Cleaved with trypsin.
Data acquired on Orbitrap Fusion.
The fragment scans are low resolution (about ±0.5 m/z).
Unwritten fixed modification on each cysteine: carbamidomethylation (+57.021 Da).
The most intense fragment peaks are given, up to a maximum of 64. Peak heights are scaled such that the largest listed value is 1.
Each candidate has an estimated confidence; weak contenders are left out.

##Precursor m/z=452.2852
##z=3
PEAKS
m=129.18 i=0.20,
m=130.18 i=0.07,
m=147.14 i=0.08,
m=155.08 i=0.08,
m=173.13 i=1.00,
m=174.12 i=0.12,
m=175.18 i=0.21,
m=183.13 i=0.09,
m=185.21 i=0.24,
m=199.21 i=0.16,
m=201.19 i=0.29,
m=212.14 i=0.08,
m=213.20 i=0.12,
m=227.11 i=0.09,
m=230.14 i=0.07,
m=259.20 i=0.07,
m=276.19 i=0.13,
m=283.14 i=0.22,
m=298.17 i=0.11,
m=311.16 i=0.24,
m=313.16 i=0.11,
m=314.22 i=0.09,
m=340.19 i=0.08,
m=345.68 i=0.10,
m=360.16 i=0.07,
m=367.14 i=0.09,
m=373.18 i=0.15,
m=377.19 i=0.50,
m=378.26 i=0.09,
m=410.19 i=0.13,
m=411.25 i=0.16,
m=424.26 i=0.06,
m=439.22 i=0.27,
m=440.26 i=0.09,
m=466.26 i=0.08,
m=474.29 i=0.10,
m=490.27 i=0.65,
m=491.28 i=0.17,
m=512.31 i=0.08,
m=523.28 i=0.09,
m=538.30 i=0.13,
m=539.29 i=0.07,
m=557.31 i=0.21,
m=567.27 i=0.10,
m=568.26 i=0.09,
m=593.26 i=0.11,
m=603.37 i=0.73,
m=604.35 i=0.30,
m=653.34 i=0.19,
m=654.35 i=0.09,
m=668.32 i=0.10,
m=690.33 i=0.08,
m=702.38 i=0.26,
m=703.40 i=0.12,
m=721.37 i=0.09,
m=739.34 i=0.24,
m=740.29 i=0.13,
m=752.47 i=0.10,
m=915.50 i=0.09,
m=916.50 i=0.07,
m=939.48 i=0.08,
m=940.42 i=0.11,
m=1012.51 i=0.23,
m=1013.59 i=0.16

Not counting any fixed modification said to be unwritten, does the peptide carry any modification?
No modification to report.

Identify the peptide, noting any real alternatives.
{"ITKPGGVVLITTR": "confident"}

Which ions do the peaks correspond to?
- y5, 603.37
- y4, 490.27
- y3, 377.19
- y5+i, 604.35
- y6, 702.38
- y10, 1012.51
- y1, 175.18
- b7, 653.34
- y4+i, 491.28
- y10+i, 1013.59
- y2, 276.19
- y6+i, 703.40
- b8, 752.47
- b7+i, 654.35
- y3+i, 378.26
- y9, 915.50
- y2-NH3, 259.20
- y3-NH3, 360.16
- b9-H2O^2, 424.26

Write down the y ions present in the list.
y1, y2, y3, y4, y5, y6, y9 and y10.